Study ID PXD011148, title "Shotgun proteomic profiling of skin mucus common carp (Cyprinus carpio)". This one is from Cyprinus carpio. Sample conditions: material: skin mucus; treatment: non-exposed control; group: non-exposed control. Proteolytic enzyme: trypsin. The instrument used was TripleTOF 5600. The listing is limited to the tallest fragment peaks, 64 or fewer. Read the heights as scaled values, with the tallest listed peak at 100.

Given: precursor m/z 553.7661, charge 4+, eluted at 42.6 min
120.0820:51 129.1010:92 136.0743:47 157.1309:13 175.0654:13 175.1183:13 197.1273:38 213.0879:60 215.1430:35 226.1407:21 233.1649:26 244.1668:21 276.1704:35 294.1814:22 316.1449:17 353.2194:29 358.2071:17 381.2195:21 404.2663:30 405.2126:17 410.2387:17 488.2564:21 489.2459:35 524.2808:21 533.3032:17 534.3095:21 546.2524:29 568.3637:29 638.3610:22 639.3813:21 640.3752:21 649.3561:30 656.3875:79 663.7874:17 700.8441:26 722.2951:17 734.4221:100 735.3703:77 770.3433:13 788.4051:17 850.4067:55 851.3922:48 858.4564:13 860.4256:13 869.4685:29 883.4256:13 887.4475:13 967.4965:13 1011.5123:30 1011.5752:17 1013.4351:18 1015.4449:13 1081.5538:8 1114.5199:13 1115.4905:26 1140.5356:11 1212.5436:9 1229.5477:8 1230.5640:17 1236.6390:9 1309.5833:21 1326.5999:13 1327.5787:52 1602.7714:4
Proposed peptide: ELGVKFPDPDTYDSDETRK, probability 90%
Chemical formula: C96H146N24O36
Share of listed intensity explained: 31%
Backbone bonds with an ion: 8 of 18
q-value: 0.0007
Peak annotations:
120.0820 51 Imm-F
129.1010 92 ?
136.0743 47 Imm-Y
157.1309 13 ?
175.0654 13 ?
175.1183 13 ?
197.1273 38 ?
213.0879 60 ?
215.1430 35 a2
226.1407 21 ?
233.1649 26 ?
244.1668 21 ?
276.1704 35 ?
294.1814 22 ?
316.1449 17 ?
353.2194 29 ?
358.2071 17 ?
381.2195 21 b4-H2O
404.2663 30 y3
405.2126 17 ?
410.2387 17 ?
488.2564 21 internal-KFPD
489.2459 35 ?
524.2808 21 ?
533.3032 17 y4
534.3095 21 ?
546.2524 29 ?
568.3637 29 ?
638.3610 22 ?
639.3813 21 ?
640.3752 21 ?
649.3561 30 ?
656.3875 79 b6-H2O
663.7874 17 y11^2
700.8441 26 ?
722.2951 17 ?
734.4221 100 ?
735.3703 77 y6
770.3433 13 ?
788.4051 17 ?
850.4067 55 y7
851.3922 48 ?
858.4564 13 ?
860.4256 13 ?
869.4685 29 ?
883.4256 13 ?
887.4475 13 ?
967.4965 13 ?
1011.5123 30 ?
1011.5752 17 ?
1013.4351 18 y8
1015.4449 13 ?
1081.5538 8 b10-NH3
1114.5199 13 y9
1115.4905 26 ?
1140.5356 11 ?
1212.5436 9 ?
1229.5477 8 y10
1230.5640 17 ?
1236.6390 9 ?
1309.5833 21 y11-NH3
1326.5999 13 y11
1327.5787 52 ?
1602.7714 4 ?